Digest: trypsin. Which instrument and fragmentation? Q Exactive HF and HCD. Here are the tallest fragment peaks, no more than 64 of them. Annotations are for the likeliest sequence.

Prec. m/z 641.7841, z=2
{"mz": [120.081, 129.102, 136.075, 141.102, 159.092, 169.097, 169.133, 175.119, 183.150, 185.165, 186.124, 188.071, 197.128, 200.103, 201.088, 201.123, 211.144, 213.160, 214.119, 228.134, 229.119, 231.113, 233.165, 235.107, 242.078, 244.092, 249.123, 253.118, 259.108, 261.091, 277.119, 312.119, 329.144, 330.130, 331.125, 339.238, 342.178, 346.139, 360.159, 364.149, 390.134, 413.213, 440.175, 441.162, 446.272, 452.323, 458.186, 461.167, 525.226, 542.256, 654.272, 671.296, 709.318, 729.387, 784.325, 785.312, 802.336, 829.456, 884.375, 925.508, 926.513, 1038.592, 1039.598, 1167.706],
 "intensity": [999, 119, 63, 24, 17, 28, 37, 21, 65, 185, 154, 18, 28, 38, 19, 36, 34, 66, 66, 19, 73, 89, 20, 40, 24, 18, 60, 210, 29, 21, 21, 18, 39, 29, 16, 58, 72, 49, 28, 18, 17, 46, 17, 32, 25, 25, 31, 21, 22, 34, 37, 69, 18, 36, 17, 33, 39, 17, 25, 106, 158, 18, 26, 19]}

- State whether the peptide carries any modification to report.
  None to report.

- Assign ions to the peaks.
  120.081 [immonium F], 186.124 [a2], 200.103 [int(QA)], 201.088 [int(AE)], 201.123 [int(VE-CO)], 214.119 [b2], 228.134 [int(VQ)], 229.119 [int(VE)], 235.107 [y2-H2O], 249.123 [int(EF-CO)], 253.118 [y2], 259.108 [int(EF-H2O)], 261.091 [int(EM)], 277.119 [int(EF)], 312.119 [int(AEE-H2O)], 329.144 [int(QAE)], 330.130 [int(AEE)], 342.178 [b3], 360.159 [int(EMV)], 364.149 [y3-H2O], 390.134 [int(EEM)], 413.213 [b4], 458.186 [int(QAEE)], 461.167 [int(AEEM)], 525.226 [b5-NH3], 542.256 [b5], 654.272 [b6-NH3], 671.296 [b6], 784.325 [b7-H2O], 785.312 [b7-NH3], 802.336 [b7], 884.375 [b8-NH3]

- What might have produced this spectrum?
  NVQAEEMVEFS (high)

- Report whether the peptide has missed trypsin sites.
  The peptide contains none.

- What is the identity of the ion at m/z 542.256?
  Ion b5 is the peak at m/z 542.256: the first 5 residues (NVQAE), charge 1+.

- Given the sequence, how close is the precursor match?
  The calculated m/z is 641.7846, so the error is -0.8 ppm.